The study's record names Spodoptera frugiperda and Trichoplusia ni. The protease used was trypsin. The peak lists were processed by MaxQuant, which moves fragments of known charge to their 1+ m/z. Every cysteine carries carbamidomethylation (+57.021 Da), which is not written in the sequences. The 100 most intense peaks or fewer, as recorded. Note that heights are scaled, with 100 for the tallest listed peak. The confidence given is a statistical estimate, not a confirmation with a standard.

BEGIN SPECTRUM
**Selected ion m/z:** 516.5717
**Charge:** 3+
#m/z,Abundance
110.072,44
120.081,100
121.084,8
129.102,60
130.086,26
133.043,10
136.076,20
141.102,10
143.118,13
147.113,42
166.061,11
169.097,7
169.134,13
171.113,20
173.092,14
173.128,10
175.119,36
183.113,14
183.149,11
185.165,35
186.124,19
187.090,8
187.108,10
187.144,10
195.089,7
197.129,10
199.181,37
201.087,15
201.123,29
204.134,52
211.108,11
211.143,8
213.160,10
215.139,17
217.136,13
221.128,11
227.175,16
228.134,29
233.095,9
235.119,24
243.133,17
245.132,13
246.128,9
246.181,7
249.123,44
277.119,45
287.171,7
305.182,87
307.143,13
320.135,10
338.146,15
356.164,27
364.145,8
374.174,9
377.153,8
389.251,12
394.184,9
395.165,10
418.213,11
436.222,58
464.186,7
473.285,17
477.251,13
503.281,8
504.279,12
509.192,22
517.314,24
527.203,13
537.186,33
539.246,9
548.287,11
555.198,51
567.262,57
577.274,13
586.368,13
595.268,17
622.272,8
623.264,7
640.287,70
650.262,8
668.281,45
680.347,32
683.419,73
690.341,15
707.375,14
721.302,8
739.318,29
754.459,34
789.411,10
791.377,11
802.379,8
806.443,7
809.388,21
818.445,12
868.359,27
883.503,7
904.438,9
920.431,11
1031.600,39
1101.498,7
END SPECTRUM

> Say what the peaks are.
110.072,immonium H
129.102,y1-18
130.086,y1-17
133.043,immonium C(cam)
147.113,y1
173.092,a2
186.124,y2-18
187.108,y2-17
201.087,b2
204.134,y2
287.171,y3-18
305.182,y3
320.135,b3-18
338.146,b3
356.164,int. ELM-18
374.174,int. ELM
377.153,b4-18
395.165,b4
418.213,y4-18
436.222,y4
527.203,a5
537.186,b5-18
555.198,b5
567.262,y5
577.274,y10^2+
622.272,b11^2+
640.287,a6
668.281,b6
680.347,y6
721.302,b7-18
739.318,b7
791.377,y7-18
809.388,y7
868.359,b8

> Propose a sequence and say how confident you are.
EAHGCLAELMMTGK
Confidence: secure, 99%

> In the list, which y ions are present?
y1, y2, y3, y4, y5, y6, y7 and y10.

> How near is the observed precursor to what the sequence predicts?
The error is -0.6 ppm, given a calculated m/z of 516.5720.